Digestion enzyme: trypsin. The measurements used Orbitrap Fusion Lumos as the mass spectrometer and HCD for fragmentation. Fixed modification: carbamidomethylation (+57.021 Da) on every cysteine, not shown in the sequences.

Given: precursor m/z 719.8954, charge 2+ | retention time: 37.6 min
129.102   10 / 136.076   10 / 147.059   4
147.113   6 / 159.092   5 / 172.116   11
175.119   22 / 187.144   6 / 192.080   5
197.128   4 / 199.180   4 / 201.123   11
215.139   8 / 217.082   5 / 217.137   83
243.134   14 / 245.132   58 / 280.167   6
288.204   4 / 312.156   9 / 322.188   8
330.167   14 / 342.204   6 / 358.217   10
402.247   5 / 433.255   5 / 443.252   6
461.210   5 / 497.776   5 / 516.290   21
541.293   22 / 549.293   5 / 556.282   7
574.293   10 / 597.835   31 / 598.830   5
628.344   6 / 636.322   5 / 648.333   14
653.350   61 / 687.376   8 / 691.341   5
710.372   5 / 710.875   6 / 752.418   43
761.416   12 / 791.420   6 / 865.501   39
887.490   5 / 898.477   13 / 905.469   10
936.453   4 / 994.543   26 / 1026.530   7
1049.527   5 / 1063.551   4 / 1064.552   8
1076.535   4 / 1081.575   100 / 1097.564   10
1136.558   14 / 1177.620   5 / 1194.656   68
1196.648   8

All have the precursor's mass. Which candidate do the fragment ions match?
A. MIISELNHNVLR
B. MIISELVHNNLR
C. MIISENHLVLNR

B

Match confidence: 0.99
What each peak is: y1 = 175.119 | IS internal = 201.123 | EL-CO internal = 215.139 | SE internal = 217.082 | a2 = 217.137 | EL internal = 243.134 | b2 = 245.132 | y2 = 288.204 | ISE-H2O internal = 312.156 | ISE internal = 330.167 | ELV internal = 342.204 | b3 = 358.217 | y3 = 402.247 | y7++ = 433.255 | IISE internal = 443.252 | y8++ = 497.776 | y4 = 516.290 | y9++ = 541.293 | b5-H2O = 556.282 | b5 = 574.293 | y10++ = 597.835 | y5-NH3 = 636.322 | y5 = 653.350 | b6 = 687.376 | y6 = 752.418 | y7 = 865.501 | y8 = 994.543 | y9-NH3 = 1064.552 | y9 = 1081.575 | y10 = 1194.656